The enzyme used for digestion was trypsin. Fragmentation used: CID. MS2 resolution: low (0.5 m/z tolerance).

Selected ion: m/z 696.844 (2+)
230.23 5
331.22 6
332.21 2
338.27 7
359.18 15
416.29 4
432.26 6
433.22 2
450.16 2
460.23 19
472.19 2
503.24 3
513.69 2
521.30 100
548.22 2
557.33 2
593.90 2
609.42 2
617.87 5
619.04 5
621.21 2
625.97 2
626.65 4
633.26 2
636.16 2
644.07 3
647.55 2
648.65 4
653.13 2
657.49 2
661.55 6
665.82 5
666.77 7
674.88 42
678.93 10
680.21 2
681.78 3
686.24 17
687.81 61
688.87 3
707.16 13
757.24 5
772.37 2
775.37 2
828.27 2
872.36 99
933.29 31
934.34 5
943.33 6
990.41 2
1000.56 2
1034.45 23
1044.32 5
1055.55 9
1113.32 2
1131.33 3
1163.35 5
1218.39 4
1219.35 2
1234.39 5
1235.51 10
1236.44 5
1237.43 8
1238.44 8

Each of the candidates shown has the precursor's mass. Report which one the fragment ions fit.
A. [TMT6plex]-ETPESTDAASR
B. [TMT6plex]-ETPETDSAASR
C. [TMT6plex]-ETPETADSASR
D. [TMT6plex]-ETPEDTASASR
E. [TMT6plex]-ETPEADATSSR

E, [TMT6plex]-ETPEADATSSR. Match counts for b and y ions: 9 for A, 9 for B, 9 for C, 9 for D and 16 for E.

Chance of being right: 99%
Fragment annotation: {"y4": 450.16, "y5": 521.30, "y6": 636.16, "y7": 707.16, "y9": 933.29, "y10": 1034.45, "b1": 359.18, "b2": 460.23, "b3": 557.33, "b4": 686.24, "b5": 757.24, "b6": 872.36, "b7": 943.33, "b8": 1044.32, "b9": 1131.33, "b10": 1218.39, "y5-H2O": 503.24, "b9-H2O": 1113.32, "precursor-H2O++": 687.81, "y9 iso1": 934.34, "b10 iso1": 1219.35}